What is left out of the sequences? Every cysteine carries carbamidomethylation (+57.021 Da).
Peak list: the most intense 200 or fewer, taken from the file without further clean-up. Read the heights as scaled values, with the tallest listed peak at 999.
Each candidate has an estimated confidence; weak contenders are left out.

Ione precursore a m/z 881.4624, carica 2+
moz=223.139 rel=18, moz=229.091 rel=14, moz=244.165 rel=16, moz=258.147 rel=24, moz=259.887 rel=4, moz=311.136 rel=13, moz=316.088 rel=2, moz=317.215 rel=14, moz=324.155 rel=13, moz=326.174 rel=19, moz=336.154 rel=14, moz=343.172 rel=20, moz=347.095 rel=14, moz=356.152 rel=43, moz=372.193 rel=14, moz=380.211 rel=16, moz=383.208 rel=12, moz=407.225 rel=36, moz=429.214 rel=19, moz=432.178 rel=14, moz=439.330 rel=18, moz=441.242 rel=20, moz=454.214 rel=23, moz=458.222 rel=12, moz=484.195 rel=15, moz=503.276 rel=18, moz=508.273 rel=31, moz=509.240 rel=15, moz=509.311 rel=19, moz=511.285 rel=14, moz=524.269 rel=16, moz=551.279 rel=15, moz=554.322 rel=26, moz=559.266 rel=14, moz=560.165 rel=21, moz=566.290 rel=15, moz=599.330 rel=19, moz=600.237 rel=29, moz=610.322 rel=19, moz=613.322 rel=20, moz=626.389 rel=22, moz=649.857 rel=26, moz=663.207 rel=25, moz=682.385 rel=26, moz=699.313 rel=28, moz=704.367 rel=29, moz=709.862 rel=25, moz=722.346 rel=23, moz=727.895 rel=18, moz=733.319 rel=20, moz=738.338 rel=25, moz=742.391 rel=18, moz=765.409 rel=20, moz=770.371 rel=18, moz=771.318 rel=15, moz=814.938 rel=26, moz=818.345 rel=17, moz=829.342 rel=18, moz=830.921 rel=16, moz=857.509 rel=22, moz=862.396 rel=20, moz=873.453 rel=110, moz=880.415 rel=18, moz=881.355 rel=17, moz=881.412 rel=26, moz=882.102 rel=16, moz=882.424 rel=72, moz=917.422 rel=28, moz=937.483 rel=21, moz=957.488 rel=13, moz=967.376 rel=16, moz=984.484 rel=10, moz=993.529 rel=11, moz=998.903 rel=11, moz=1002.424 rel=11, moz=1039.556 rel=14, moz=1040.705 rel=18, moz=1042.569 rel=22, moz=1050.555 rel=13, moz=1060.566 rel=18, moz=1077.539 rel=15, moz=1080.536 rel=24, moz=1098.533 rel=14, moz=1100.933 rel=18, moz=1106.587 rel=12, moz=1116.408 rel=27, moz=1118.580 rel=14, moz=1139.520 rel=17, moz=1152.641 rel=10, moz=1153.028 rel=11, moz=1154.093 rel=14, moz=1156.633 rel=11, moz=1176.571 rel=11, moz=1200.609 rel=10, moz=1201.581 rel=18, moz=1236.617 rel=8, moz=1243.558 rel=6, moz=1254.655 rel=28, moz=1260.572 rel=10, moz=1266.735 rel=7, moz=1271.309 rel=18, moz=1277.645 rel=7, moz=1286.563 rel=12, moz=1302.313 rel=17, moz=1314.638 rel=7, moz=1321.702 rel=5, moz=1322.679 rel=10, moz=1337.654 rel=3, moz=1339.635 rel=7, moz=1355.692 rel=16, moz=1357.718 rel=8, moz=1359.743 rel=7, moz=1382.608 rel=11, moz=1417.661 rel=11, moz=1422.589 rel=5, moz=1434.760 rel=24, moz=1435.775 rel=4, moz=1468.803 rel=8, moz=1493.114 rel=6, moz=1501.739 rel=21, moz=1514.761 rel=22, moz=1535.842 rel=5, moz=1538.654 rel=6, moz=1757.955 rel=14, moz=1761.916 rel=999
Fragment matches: none made
Proposed peptide: not identified
Measured neutral mass: 1760.910 Da

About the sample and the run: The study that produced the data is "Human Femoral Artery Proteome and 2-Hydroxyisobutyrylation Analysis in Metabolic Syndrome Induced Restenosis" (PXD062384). Organism: Homo sapiens. The study examines how metabolic syndrome relates to restenosis after stenting in peripheral arterial disease, profiling the proteome and lysine 2-hydroxyisobutyrylation (Khib) in human femoral artery tissue. Whole-proteome and Khib-modified peptide analyses were performed on restenotic vessels from patients with and without metabolic syndrome. Digestion enzyme: trypsin. Acquired on timsTOF Pro. These are deconvoluted peaks, so an ion of higher charge, the precursor included, can appear at its 1+ m/z.